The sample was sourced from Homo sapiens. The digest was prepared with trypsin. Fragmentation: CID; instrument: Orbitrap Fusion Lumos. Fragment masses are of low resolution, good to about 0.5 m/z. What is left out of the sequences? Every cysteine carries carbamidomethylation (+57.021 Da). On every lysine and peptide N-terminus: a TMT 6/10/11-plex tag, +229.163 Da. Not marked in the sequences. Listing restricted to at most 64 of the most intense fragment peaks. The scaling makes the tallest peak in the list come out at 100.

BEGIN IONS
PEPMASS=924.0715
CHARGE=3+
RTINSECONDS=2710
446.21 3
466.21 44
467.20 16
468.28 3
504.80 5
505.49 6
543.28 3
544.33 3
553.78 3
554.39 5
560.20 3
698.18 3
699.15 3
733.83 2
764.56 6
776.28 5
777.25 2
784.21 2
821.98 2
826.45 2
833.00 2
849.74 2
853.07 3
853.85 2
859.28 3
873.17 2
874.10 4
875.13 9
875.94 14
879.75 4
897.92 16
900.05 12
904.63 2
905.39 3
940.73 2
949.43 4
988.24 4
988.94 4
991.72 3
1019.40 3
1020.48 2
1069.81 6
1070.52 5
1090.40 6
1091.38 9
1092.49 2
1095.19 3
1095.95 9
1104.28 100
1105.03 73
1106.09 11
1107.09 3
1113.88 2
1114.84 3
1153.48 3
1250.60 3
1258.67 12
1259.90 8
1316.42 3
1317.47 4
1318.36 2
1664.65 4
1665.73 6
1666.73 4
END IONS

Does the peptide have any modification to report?
Yes. Reportable: phosphorylation on S18.

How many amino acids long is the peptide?
Peptide length = 22 residues.

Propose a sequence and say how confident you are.
SENSEDGAAWMQEPGRYS(+79.97)PPPR (confidence 0.99)

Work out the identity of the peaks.
b2+ at 446.21, y4+ at 466.21, y4+ iso1 at 467.20, y9-H3PO4++ at 504.80, b3-NH3+ at 543.28, y9++ at 553.78, b3+ at 560.20, b5+ at 776.28, b5+ iso1 at 777.25, b8+ at 1019.40, b8+ iso1 at 1020.48, b9+ at 1090.40, b18-H3PO4++ at 1104.28, y20-H3PO4++ at 1113.88, b13+ at 1664.65